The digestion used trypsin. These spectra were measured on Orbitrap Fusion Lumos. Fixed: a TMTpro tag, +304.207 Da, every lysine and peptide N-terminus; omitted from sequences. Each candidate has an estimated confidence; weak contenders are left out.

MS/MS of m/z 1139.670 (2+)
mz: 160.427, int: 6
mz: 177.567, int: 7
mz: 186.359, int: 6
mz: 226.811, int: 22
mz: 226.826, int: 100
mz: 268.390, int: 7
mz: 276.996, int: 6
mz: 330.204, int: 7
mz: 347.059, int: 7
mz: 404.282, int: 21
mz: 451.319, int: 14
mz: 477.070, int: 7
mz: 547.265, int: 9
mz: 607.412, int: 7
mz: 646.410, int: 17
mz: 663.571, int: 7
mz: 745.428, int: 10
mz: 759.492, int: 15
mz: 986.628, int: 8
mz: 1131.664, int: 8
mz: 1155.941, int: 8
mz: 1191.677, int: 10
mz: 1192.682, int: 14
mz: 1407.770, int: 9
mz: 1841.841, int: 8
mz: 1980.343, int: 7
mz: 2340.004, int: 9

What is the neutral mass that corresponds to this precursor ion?
It comes to 2277.325 Da, via (m/z − 1.00728) × 2.

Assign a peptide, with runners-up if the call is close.
VLELINTPEMLNGVK, probability 99%

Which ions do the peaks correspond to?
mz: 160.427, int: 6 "none"
mz: 177.567, int: 7 "none"
mz: 186.359, int: 6 "none"
mz: 226.811, int: 22 "none"
mz: 226.826, int: 100 "none"
mz: 268.390, int: 7 "none"
mz: 276.996, int: 6 "none"
mz: 330.204, int: 7 "none"
mz: 347.059, int: 7 "none"
mz: 404.282, int: 21 "b1"
mz: 451.319, int: 14 "y1"
mz: 477.070, int: 7 "none"
mz: 547.265, int: 9 "none"
mz: 607.412, int: 7 "y3"
mz: 646.410, int: 17 "b3"
mz: 663.571, int: 7 "none"
mz: 745.428, int: 10 "none"
mz: 759.492, int: 15 "b4"
mz: 986.628, int: 8 "b6"
mz: 1131.664, int: 8 "none"
mz: 1155.941, int: 8 "none"
mz: 1191.677, int: 10 "y8"
mz: 1192.682, int: 14 "y8 iso1"
mz: 1407.770, int: 9 "none"
mz: 1841.841, int: 8 "none"
mz: 1980.343, int: 7 "none"
mz: 2340.004, int: 9 "none"

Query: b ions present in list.
b1, b3, b4 and b6.

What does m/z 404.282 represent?
Ion: b1. m/z: 404.282. Corresponds to the first residue (V), charge 1+.

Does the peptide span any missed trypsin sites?
There are none.

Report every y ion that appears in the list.
y1, y3 and y8.